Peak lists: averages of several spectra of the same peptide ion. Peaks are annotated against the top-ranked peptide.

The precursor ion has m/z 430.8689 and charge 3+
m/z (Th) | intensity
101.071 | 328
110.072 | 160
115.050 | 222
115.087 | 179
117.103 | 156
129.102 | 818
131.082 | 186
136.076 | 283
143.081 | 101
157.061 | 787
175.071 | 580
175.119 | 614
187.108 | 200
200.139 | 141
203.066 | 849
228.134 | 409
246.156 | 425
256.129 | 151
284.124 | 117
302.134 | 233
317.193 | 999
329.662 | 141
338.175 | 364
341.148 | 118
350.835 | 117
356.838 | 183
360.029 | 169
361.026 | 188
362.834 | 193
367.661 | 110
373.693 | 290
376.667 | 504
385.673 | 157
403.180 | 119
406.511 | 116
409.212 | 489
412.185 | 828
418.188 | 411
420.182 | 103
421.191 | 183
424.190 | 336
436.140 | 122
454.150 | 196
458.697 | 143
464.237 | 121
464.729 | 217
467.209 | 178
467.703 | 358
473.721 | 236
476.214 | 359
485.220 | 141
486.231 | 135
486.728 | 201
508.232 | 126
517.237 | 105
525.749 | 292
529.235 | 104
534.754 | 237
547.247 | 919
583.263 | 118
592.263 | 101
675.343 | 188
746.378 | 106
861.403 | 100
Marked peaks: {"y_1": 175.119, "y_2": 246.156, "y_3": 317.193, "y_5": 547.247, "y_6": 675.343, "y_6^2": 338.175, "y_7": 746.378, "y_7^2": 373.693, "y_8^2": 409.212, "y_5-18": 529.235, "y_6-17^2": 329.662, "y_9-18^2": 464.237, "y_9-17^2": 464.729, "b_8-18^2": 421.191, "imm(Q)": 101.071}
Possible peptides:
* SD[Carboxy]VQAAKDDAAR 98%
Modifications: carboxylation on D2
Formula: C50H83N17O23
Monoisotopic mass: 1289.5848 Da
Bonds covered: 7 of 11
Protein: Major outer membrane lipoprotein Lpp (lpp, P69776)
Taxon: Escherichia coli

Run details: The biological material was derived from Escherichia coli. Ion dissociation was performed by HCD.